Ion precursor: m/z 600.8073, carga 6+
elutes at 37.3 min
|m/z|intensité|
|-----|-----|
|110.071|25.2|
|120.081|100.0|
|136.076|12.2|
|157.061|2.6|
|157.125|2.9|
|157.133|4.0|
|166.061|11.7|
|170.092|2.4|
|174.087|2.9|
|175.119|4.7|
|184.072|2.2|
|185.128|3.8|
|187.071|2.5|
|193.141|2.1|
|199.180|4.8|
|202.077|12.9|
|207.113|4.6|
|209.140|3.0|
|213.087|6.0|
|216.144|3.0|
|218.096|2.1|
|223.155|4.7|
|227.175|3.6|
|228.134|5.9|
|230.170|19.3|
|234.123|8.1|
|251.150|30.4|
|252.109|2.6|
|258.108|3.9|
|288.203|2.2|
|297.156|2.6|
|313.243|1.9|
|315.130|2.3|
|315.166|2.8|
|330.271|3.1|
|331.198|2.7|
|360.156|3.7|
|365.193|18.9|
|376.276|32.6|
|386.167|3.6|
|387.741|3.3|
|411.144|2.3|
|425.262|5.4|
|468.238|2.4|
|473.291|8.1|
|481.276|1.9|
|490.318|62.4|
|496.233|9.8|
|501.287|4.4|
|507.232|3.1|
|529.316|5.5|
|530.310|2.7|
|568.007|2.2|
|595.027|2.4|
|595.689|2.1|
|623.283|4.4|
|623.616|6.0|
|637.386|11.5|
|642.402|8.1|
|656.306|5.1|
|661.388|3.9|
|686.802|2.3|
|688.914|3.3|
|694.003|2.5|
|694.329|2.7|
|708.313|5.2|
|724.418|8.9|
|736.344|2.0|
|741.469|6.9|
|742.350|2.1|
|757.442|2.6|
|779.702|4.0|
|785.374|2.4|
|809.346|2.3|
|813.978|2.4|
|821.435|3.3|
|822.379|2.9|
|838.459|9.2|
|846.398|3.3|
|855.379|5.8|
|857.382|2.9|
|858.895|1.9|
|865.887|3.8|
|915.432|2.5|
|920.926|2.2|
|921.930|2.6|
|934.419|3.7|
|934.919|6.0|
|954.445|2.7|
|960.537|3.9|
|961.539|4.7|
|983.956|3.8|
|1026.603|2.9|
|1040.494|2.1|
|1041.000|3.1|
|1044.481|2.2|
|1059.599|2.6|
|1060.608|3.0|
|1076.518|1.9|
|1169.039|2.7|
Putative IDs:
* IHNMPDFVYFNHSQHVIAGEQAIINSFNK(tmt): 99%
PTMs: a TMT 6/10/11-plex tag on K29; Calculated mass: 3598.7982 Da; Observed mass: 3598.800 Da
Peak identities: 376.276 is y1, 490.318 is y2, 637.386 is y3, 724.418 is y4, 838.459 is y5, 251.150 is b2, 365.193 is b3, 496.233 is b4, 708.313 is b6, 855.379 is b7, 954.445 is b8, 865.887 is b14 2+, 934.419 is b15 2+, 623.283 is b15 3+, 983.956 is b16 2+, 656.306 is b16 3+, 1040.494 is b17 2+, 694.003 is b17 3+, 1169.039 is b20 2+, 779.702 is b20 3+, 822.379 is b21 3+, 473.291 is y2-NH3, 821.435 is y5-NH3, 857.382 is b14-NH3 2+, 223.155 is a2, 468.238 is a4, 157.133 is int IA-CO, 185.128 is int IA, 187.071 is int GE, 199.180 is int II-CO, 213.087 is int PD, 227.175 is int II, 228.134 is int IN, 252.109 is int HN, 258.108 is int EQ, 297.156 is int INS-H2O, 315.130 is int GEQ, 315.166 is int INS, 360.156 is int PDF, 386.167 is int AGEQ, 110.071 is H immonium, 120.081 is F immonium, 136.076 is Y immonium, 230.170 is tag ion, 623.616 is b15 3+ M+1, 934.919 is b15 2+ M+1, 1041.000 is b17 2+ M+1

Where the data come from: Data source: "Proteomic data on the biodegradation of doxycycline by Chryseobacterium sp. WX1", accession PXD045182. The sample was prepared from Chryseobacterium sp. P567. Sample details: strain: WX1; material: cells; time: 24 h; medium: doxycycline degradation medium. For digestion, trypsin was used. The fragmentation method was HCD, and the measurements were made on Orbitrap Exploris 480.